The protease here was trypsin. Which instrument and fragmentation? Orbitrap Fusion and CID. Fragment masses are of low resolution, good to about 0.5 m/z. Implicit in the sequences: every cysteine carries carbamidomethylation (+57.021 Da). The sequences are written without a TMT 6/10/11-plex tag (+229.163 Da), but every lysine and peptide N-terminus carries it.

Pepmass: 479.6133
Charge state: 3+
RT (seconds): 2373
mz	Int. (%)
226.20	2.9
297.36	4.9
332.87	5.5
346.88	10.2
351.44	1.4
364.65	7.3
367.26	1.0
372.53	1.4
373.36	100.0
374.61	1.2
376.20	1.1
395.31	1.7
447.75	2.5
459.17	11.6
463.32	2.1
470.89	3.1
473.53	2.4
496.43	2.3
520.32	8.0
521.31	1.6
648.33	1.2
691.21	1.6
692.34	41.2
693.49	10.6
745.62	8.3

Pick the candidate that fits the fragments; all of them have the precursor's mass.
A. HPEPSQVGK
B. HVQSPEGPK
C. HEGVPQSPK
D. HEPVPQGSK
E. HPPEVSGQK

D, that is, HEPVPQGSK. b and y ions with a match: 4 for A, 4 for B, 5 for C, 14 for D and 5 for E.

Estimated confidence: very high, 99%
Assigned peaks: 297.36 b3++ | 346.88 b4++ | 373.36 y5++ | 459.17 b6++ | 463.32 y2 | 496.43 b2 | 520.32 y3 | 521.31 y3 M+1 | 692.34 b4 | 693.49 b4 M+1 | 745.62 y5